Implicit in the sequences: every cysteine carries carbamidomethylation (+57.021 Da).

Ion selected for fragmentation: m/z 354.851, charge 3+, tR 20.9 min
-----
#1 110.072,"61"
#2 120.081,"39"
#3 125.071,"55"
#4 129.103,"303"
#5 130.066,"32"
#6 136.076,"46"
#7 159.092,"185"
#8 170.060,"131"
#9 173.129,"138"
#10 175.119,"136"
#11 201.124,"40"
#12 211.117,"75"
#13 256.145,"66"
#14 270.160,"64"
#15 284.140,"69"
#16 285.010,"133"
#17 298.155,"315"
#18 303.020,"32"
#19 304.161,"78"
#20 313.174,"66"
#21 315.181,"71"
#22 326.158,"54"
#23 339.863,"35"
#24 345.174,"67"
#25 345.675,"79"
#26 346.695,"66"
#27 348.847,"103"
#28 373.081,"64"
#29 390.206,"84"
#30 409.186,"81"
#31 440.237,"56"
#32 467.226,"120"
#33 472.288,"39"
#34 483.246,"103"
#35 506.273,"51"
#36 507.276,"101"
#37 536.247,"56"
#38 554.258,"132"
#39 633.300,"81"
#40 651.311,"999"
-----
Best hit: PWKPSYER (prob. 99%)
Chemical formula: C50H71N13O13
Monoisotopic mass: 1061.5294 Da
Matched intensity: 53%
Measured neutral mass: 1061.531 Da
Order not shown by the fragments: none
Peak identities:
-----
#1 110.072,"61" <unassigned>
#2 120.081,"39" <unassigned>
#3 125.071,"55" <unassigned>
#4 129.103,"303" <unassigned>
#5 130.066,"32" <unassigned>
#6 136.076,"46" <imm. Y>
#7 159.092,"185" <imm. W>
#8 170.060,"131" <unassigned>
#9 173.129,"138" <unassigned>
#10 175.119,"136" <y1>
#11 201.124,"40" <unassigned>
#12 211.117,"75" <unassigned>
#13 256.145,"66" <a2>
#14 270.160,"64" <unassigned>
#15 284.140,"69" <b2>
#16 285.010,"133" <unassigned>
#17 298.155,"315" <unassigned>
#18 303.020,"32" <unassigned>
#19 304.161,"78" <y2>
#20 313.174,"66" <unassigned>
#21 315.181,"71" <int WK>
#22 326.158,"54" <y5(2+)>
#23 339.863,"35" <unassigned>
#24 345.174,"67" <unassigned>
#25 345.675,"79" <unassigned>
#26 346.695,"66" <unassigned>
#27 348.847,"103" <p-18(3+)>
#28 373.081,"64" <unassigned>
#29 390.206,"84" <y6(2+)>
#30 409.186,"81" <unassigned>
#31 440.237,"56" <unassigned>
#32 467.226,"120" <y3>
#33 472.288,"39" <unassigned>
#34 483.246,"103" <y7(2+)>
#35 506.273,"51" <unassigned>
#36 507.276,"101" <unassigned>
#37 536.247,"56" <y4-18>
#38 554.258,"132" <y4>
#39 633.300,"81" <y5-18>
#40 651.311,"999" <y5>
-----

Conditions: Sample origin: Homo sapiens. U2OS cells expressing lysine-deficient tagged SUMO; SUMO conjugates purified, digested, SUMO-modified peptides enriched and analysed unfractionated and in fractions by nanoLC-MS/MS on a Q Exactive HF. Sample conditions: strain: U2OS; material: cells; method: Q Exactive HF; fraction: F4. enzyme=trypsin. MS/MS fragmentation: HCD.